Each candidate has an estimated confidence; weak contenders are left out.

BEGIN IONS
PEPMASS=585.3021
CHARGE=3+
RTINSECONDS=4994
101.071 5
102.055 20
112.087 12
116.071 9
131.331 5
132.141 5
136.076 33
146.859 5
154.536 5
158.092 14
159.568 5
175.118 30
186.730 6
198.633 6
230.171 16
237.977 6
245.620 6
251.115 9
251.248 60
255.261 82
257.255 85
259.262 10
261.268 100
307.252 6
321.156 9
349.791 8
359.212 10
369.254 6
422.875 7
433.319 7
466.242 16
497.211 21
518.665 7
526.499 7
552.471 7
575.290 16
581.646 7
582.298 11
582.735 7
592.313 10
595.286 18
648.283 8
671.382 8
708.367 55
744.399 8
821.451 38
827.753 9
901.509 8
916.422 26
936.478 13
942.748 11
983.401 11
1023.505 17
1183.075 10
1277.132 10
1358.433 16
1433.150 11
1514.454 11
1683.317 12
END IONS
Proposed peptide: [+229.1629]-ESERSDLLEQYR, 0.99
PTMs: a TMT 6/10/11-plex tag on the N-terminus; Theoretical neutral mass: 1752.8845 Da; Mass error: -0.0 ppm; Matched intensity: 35%; Precursor neutral mass: 1752.884 Da
Peak labels: y1 (175.118), y3 (466.242), y4 (595.286), y5 (708.367), y6 (821.451), y7 (936.478), y8 (1023.505), b1 (359.212), b3 (575.290), y1-NH3 (158.092), y2-NH3 (321.156), b6-NH3 (916.422), Q immonium (101.071), E immonium (102.055), R-NH3 immonium (112.087), Y immonium (136.076), whole tag (230.171)

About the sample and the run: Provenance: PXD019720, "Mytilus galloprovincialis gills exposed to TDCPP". The sample material stems from Mytilus galloprovincialis. Sample details: run type: fraction series; material: gills; mixed conditions: control, solvent control (acetone) and TDCPP 10 µg/L at 7 and 28 days; extract: high pH reversed-phase peptide fraction; fraction: fraction 1. Enzyme used for proteolysis: trypsin. Recorded on LTQ Orbitrap Elite.